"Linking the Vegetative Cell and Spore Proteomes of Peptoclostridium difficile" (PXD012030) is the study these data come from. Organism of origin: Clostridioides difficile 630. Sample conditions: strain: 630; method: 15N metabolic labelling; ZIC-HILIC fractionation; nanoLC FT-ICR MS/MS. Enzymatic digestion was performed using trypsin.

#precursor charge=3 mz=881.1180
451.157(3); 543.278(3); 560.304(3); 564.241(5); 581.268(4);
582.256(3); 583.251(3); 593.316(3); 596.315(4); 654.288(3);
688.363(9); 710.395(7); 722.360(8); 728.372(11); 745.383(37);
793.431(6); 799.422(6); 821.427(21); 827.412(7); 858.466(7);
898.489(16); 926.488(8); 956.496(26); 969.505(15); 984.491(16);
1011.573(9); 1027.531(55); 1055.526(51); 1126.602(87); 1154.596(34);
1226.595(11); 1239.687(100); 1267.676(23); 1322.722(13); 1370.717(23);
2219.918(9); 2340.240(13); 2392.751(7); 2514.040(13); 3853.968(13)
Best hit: VERPNPQYAVLMQEQLGGANGELK (probable, 90%)
Modified residues: none; Calculated monoisotopic mass: 2640.3330 Da; Matched intensity: 73%; Bonds covered: 10 of 23; From protein: Spore coat protein-manganese catalase (cotG, Q186C1); Location: 14-37; Taxon: Clostridioides difficile; Measured neutral mass: 2640.332 Da; Order not shown by the fragments: V1-N5, P6-Q7, M12-Q15, G18-A19, N20-K24
Peak assignments:
- 543.278: y5-NH3
- 560.304: y5
- 596.315: b5
- 688.363: y7
- 745.383: y8
- 793.431: a7
- 821.427: b7
- 858.466: y9
- 956.496: a8
- 969.505: y10-NH3
- 984.491: b8
- 1027.531: a9
- 1055.526: b9
- 1126.602: a10
- 1154.596: b10
- 1226.595: y12-NH3
- 1239.687: a11
- 1267.676: b11